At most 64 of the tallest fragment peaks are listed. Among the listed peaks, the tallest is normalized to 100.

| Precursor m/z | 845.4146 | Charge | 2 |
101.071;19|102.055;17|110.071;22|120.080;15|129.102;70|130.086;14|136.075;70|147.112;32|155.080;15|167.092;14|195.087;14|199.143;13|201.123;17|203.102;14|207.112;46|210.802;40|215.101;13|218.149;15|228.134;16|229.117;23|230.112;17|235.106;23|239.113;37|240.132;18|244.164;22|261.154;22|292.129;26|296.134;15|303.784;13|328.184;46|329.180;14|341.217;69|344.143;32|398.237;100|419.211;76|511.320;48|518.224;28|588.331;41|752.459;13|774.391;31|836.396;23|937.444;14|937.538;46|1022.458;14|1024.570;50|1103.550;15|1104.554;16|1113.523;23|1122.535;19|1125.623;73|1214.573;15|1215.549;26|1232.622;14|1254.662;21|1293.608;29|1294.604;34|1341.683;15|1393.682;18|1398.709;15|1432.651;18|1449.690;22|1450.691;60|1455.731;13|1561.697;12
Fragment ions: 101.071: imm(Q), 102.055: imm(E), 129.102: y1-H2O, 130.086: y1-NH3, 136.075: imm(Y), 147.112: y1, 207.112: a2, 235.106: b2, 244.164: y2, 292.129: b3, 341.217: y3, 398.237: y4, 511.320: y5, 752.459: y7, 937.538: y9, 1024.570: y10, 1125.623: y11, 1254.662: y12, 1341.683: y13, 1398.709: y14, 1455.731: y15
Possible sequences:
1. YAGGSETSGQQILGPPK | 0.90
Modifications: none | Chemical formula: C73H116N20O26 | Calculated monoisotopic mass: 1688.8370 Da | Explained intensity: 45% | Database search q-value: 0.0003 | Observed mass: 1688.815 Da | Specificity: one end was not made by the enzyme

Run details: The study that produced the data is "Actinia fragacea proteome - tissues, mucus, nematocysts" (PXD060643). Sample organism: Actinia fragacea. Experimental condition: extract: SDT buffer protein extract, trypsin digest. Proteins were subjected to digestion with trypsin. These are HCD spectra acquired on Q Exactive HF.